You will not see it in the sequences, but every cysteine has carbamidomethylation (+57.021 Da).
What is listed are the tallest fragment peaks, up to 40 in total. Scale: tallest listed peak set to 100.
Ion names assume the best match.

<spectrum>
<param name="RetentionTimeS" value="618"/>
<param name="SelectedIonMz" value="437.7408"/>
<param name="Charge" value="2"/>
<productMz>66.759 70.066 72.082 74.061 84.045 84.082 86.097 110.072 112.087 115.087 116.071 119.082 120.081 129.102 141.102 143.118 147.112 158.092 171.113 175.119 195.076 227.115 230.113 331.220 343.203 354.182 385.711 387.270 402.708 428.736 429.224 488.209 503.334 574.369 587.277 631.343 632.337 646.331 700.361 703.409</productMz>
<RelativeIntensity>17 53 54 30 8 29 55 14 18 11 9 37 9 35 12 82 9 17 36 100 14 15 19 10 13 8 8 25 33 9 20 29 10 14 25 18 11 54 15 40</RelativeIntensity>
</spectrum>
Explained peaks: {"y1 +R": 175.119, "y3 +VL": 387.270, "y5 +ED": 631.343, "b4": 488.209, "b5 +V": 587.277, "b6 +L": 700.361, "y1-NH3": 158.092, "y6-NH3++": 385.711, "b2-NH3": 227.115, "p-H2O++": 428.736, "p-NH3++": 429.224, "imm. V": 72.082, "imm. E-H2O": 84.045, "imm. L/I": 86.097, "imm. R-NH3": 112.087}
Candidate: SREDVLR
Match confidence: high
Not ruled out: -
Precursor mass error: +0.2 ppm | Matched intensity: 41% | Backbone bonds with an ion: 4 of 6 | Neutral mass: 873.467 Da

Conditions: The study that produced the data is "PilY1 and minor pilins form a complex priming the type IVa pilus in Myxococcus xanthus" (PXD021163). The sample was sourced from Myxococcus xanthus DK 1622. Recorded for this sample: strain: DK1622 derivative. The peptides come from proteins digested with trypsin. The peptides were measured on Q Exactive.